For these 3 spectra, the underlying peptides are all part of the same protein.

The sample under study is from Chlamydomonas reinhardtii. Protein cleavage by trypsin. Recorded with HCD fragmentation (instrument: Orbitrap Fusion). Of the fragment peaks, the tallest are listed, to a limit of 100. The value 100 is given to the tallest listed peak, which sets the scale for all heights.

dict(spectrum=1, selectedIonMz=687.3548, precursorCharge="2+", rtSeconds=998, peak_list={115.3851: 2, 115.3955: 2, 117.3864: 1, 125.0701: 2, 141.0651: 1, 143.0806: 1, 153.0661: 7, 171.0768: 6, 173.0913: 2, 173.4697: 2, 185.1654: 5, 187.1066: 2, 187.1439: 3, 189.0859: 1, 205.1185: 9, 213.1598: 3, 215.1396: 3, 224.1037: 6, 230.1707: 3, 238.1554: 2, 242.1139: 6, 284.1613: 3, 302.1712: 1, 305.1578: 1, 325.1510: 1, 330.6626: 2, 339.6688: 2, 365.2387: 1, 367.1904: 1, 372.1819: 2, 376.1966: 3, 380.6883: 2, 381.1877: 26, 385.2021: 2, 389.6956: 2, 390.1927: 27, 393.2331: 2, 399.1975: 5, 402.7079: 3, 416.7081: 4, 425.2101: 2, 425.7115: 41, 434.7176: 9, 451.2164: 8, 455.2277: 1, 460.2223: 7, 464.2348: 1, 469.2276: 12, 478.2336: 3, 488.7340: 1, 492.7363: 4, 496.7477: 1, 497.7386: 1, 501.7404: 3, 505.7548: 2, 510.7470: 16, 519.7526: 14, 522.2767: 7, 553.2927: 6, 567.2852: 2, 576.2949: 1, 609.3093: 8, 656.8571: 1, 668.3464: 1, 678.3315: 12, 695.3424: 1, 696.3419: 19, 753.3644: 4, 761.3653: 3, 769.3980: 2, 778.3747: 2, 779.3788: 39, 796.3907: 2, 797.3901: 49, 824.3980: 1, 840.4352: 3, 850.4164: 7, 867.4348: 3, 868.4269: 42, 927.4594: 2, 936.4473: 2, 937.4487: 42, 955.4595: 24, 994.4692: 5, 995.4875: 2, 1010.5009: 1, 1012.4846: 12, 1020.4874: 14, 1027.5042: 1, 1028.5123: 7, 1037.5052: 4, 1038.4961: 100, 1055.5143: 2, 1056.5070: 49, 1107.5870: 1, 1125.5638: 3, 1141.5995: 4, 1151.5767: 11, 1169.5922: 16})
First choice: (+229.16)-YESSTASTLVS, 99%
Peak identities:
m/z 205.1185: y2
m/z 393.2331: b1
m/z 522.2767: b2
m/z 609.3093: b3
m/z 696.3419: b4
m/z 797.3901: b5
m/z 868.4269: b6
m/z 955.4595: b7
m/z 1056.5070: b8
m/z 1169.5922: b9
m/z 187.1066: y2-18
m/z 678.3315: b4-18
m/z 779.3788: b5-18
m/z 850.4164: b6-18
m/z 937.4487: b7-18
m/z 1038.4961: b8-18
m/z 1151.5767: b9-18
m/z 365.2387: a1
m/z 668.3464: a4
m/z 769.3980: a5
m/z 840.4352: a6
m/z 927.4594: a7
m/z 1028.5123: a8
m/z 1141.5995: a9
m/z 171.0768: internal ST-18
m/z 173.0913: internal TA
m/z 185.1654: internal LV-28
m/z 187.1439: internal TL-28
m/z 189.0859: internal ST
m/z 213.1598: internal LV
m/z 215.1396: internal TL
m/z 284.1613: internal STL-18
m/z 302.1712: internal STL
m/z 230.1707: intact tag

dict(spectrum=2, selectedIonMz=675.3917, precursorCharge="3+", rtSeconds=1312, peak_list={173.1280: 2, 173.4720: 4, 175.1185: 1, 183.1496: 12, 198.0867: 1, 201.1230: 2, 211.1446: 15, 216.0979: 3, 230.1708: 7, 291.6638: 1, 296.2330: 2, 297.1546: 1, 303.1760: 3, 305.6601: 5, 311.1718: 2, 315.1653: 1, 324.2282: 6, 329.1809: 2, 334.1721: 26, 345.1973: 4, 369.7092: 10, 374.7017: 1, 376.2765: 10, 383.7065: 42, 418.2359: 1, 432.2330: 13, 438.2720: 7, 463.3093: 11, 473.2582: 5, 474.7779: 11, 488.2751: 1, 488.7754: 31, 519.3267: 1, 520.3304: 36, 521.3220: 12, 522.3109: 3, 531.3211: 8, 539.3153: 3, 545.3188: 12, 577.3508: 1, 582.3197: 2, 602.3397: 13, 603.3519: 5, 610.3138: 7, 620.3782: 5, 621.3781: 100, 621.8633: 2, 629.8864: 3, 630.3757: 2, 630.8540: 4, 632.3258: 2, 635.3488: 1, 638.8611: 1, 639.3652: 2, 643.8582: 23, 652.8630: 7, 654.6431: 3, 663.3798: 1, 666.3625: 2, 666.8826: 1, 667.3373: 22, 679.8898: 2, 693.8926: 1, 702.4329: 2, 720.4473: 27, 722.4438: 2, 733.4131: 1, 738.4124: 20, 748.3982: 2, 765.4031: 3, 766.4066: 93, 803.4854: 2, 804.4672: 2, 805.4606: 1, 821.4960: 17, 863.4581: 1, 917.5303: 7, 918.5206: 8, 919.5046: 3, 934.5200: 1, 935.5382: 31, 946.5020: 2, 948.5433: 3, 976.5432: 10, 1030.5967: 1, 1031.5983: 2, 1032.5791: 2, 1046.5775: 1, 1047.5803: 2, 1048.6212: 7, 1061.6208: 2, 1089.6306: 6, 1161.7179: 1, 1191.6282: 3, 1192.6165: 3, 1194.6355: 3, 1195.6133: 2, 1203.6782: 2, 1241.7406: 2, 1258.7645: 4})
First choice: (+229.16)-DQHGVPLINTVTGSK(+229.16), 99%
Peak identities:
m/z 376.2765: y1
m/z 463.3093: y2
m/z 520.3304: y3
m/z 621.3781: y4
m/z 720.4473: y5
m/z 821.4960: y6
m/z 935.5382: y7
m/z 1048.6212: y8
m/z 1258.7645: y10
m/z 629.8864: y10(2+)
m/z 345.1973: b1
m/z 473.2582: b2
m/z 610.3138: b3
m/z 305.6601: b3(2+)
m/z 667.3373: b4
m/z 334.1721: b4(2+)
m/z 766.4066: b5
m/z 383.7065: b5(2+)
m/z 863.4581: b6
m/z 432.2330: b6(2+)
m/z 976.5432: b7
m/z 488.7754: b7(2+)
m/z 1089.6306: b8
m/z 545.3188: b8(2+)
m/z 1203.6782: b9
m/z 602.3397: b9(2+)
m/z 652.8630: b10(2+)
m/z 702.4329: y5-18
m/z 803.4854: y6-18
m/z 804.4672: y6-17
m/z 917.5303: y7-18
m/z 1031.5983: y8-17
m/z 1241.7406: y10-17
m/z 748.3982: b5-18
m/z 374.7017: b5-18(2+)
m/z 643.8582: b10-18(2+)
m/z 582.3197: a3
m/z 738.4124: a5
m/z 948.5433: a7
m/z 173.1280: internal TV-28
m/z 183.1496: internal PL-28
m/z 198.0867: internal NT-18
m/z 201.1230: internal TV
m/z 211.1446: internal PL
m/z 216.0979: internal NT
m/z 297.1546: internal NTV-18
m/z 311.1718: internal INT-18
m/z 315.1653: internal NTV
m/z 324.2282: internal PLI
m/z 329.1809: internal INT
m/z 438.2720: internal PLIN
m/z 230.1708: intact tag

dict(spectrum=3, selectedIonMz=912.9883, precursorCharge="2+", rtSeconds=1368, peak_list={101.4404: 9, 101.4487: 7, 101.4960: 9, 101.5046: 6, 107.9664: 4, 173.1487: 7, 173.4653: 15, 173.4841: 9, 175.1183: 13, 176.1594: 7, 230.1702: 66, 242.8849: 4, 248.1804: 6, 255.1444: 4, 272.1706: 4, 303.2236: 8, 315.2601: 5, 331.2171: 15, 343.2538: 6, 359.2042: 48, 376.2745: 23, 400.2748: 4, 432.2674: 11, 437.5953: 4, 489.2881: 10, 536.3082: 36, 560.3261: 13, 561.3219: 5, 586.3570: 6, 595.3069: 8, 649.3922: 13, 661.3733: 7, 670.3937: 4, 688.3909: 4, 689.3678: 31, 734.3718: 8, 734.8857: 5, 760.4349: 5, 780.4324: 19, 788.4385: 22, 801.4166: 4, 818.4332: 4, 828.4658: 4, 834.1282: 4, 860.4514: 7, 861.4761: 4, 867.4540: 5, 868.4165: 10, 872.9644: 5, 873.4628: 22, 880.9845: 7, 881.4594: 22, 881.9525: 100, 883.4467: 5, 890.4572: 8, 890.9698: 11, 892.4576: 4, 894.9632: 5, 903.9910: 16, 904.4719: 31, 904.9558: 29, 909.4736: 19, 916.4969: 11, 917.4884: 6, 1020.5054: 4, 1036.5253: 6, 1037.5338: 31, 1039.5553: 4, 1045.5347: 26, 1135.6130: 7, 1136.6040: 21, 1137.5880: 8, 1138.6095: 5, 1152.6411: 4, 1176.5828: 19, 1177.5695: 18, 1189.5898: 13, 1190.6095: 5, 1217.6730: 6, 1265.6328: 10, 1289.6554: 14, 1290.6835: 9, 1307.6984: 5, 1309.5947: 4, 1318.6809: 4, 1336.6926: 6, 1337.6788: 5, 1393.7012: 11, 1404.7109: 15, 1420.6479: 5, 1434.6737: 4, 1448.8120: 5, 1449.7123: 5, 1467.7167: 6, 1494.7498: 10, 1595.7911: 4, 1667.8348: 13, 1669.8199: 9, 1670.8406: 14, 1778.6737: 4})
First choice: (+229.16)-TTGAEVQEMIC(+57.02)K(+229.16), 99%
Peak identities:
m/z 376.2745: y1
m/z 536.3082: y2
m/z 649.3922: y3
m/z 780.4324: y4
m/z 909.4736: y5
m/z 1037.5338: y6
m/z 1136.6040: y7
m/z 1265.6328: y8
m/z 1336.6926: y9
m/z 1393.7012: y10
m/z 1494.7498: y11
m/z 331.2171: b1
m/z 432.2674: b2
m/z 489.2881: b3
m/z 560.3261: b4
m/z 689.3678: b5
m/z 788.4385: b6
m/z 916.4969: b7
m/z 1045.5347: b8
m/z 1176.5828: b9
m/z 1289.6554: b10
m/z 1449.7123: b11
m/z 892.4576: y5-17
m/z 1020.5054: y6-17
m/z 1318.6809: y9-18
m/z 303.2236: a1
m/z 661.3733: a5
m/z 903.9910: prec-18(2+)
m/z 904.4719: prec-17(2+)
m/z 230.1702: intact tag

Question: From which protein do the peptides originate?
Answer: Small ribosomal subunit protein uS15 N-terminal domain-containing protein (CHLRE_07g331900v5, A8IGY1).

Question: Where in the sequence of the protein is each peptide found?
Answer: TTGAEVQEMICK (28-39), DQHGVPLINTVTGSK (56-70), YESSTASTLVS (141-151).

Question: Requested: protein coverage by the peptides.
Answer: Coverage = 38/151 residues = 25%.